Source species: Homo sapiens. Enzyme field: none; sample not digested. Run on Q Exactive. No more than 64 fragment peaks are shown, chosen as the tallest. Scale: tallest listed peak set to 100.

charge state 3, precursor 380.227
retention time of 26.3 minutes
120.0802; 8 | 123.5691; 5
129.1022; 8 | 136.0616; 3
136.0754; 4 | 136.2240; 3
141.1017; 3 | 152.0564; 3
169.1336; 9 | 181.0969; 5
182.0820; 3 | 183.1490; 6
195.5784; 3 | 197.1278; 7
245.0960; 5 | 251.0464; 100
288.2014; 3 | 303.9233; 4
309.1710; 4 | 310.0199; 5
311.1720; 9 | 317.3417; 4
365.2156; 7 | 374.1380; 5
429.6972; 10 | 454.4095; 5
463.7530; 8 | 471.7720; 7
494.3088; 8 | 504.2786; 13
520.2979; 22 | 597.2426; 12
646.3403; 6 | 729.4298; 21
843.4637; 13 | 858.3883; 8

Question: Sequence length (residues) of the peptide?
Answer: The peptide is 10 residues long.

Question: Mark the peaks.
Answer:
288.2014 → y_2 +RL
504.2786 → y_4 +TD
729.4298 → y_6 +PK
365.2156 → y_6^2
843.4637 → y_7 +N
471.7720 → y_8^2 +V
520.2979 → y_9^2 +P
197.1278 → b_2 +VP
169.1336 → a_2
311.1720 → PVN internal

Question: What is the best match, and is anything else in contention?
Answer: VPVNPKTDRL (prob. 99%)